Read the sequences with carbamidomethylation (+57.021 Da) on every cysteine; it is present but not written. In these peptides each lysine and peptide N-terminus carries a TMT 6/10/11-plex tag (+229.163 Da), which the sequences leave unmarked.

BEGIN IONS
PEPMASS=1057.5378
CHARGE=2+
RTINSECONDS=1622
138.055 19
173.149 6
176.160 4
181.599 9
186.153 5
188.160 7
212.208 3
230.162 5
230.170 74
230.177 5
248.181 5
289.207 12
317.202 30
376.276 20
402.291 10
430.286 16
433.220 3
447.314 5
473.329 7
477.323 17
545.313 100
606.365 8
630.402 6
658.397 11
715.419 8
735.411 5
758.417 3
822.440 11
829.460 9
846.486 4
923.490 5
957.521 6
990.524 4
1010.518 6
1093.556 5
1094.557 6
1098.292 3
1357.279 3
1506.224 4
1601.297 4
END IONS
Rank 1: SLDIGNQM[Oxidation]STSEETK (99%)
Molecular formula: C81[13C]8H150N20[15N]2O34S | Explained intensity: 77%
Assignments: intact tag 230.170, a1 289.207, b1 317.202, y1 376.276, a2 402.291, b2 430.286, y2 477.323, b3 545.313, y3 606.365, a4 630.402, b4 658.397, b5 715.419, y4 735.411, y5 822.440, b6 829.460, y6 923.490, b7 957.521, y7 1010.518, y8-CH4SO 1093.556, y8-CH4SO 13C 1094.557

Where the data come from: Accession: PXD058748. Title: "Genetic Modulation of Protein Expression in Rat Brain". Taxon: Rattus norvegicus. Sample details: material: whole brain. Protease for the digest: trypsin. Mass spectrometer: Orbitrap Fusion. Fragmentation method: HCD.